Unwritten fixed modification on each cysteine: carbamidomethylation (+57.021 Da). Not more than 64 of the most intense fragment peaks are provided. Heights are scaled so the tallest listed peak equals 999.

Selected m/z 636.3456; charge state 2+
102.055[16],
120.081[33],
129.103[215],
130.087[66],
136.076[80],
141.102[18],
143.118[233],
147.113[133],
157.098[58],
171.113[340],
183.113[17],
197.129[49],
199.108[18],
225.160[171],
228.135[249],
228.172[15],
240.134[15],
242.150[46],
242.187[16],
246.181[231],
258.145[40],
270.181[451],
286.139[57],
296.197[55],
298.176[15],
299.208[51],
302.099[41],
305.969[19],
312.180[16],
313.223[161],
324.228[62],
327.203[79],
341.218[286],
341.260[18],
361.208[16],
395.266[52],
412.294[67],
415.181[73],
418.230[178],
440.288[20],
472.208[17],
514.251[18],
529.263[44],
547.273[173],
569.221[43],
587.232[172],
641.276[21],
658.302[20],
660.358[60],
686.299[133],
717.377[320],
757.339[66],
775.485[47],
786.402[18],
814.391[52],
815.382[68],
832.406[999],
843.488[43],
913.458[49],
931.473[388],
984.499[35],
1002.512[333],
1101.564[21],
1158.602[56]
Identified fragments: {"y1 +K": 147.113, "y2 +V": 246.181, "y3 +D": 361.208, "y4 +G": 418.230, "y5 +E": 547.273, "y6 +I": 660.358, "y7 +G": 717.377, "y8 +D": 832.406, "y9 +V": 931.473, "y10 +A": 1002.512, "y12 +GV": 1158.602, "b2 +LG": 171.113, "b3 +V": 270.181, "b4 +A": 341.218, "b5 +V": 440.288, "y1-H2O": 129.103, "y1-NH3": 130.087, "y2-H2O": 228.172, "y5-H2O": 529.263, "y8-H2O": 814.391, "y8-NH3": 815.382, "y9-H2O": 913.458, "y10-H2O": 984.499, "a2": 143.118, "a3": 242.187, "a4": 313.223, "a5": 412.294, "int. GV": 157.098, "int. GVA": 228.135, "int. AVD": 286.139, "int. EGD": 302.099, "int. GVAV": 327.203, "int. DGIE": 415.181, "imm(E)": 102.055}
Call: LGVAVDGIEGDVK
Chance of being right: 99%
Other candidates: none close
Formula: C55H94N14O20
Precursor mass error: -0.2 ppm
Share of listed intensity explained: 80%
From protein: Oxidoreductase (CD630_16230, Q186H7)
Species: Clostridioides difficile
Order taken from the database: none

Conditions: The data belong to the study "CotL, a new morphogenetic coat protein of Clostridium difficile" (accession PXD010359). Organism of origin: Clostridioides difficile 630. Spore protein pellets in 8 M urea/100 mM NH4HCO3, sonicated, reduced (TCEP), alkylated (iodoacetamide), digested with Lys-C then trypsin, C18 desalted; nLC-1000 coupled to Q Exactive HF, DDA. Sample details: strain: 630; material: spores; extract: total spore proteins, urea 8 M. enzyme=trypsin. Fragmentation was carried out by HCD, with Q Exactive HF as the instrument.